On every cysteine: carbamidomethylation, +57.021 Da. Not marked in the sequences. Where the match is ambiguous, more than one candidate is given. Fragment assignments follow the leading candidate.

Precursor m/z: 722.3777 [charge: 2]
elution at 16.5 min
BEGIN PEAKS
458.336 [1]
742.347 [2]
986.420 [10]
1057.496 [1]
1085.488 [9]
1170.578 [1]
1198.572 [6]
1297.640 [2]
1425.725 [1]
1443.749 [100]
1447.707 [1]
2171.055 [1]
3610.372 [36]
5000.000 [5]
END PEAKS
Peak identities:
- y4, 458.336
- b6, 742.347
- b8 +ED, 986.420
- b9 +V, 1085.488
- b11 +VL, 1297.640
- a9, 1057.496
- prec, 1443.749
Candidates:
  VQNREDEDVVLK | fairly confident, 85%
  other | doubtful, 15%
PTMs: none
Elemental formula: C60H102N18O23
Monoisotopic mass: 1442.7365 Da
Intensity explained: 71%
Cleavages seen: 4 of 11
Observed mass: 1442.741 Da
Residues the ladder does not order: V1-D6, E7-D8, V10-L11

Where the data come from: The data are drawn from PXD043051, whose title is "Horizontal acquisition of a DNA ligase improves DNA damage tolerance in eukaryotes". The sample material stems from Adineta vaga. Conditions of this sample: material: whole animal soluble protein extract. Cleavage enzyme: trypsin. MS used: timsTOF Pro.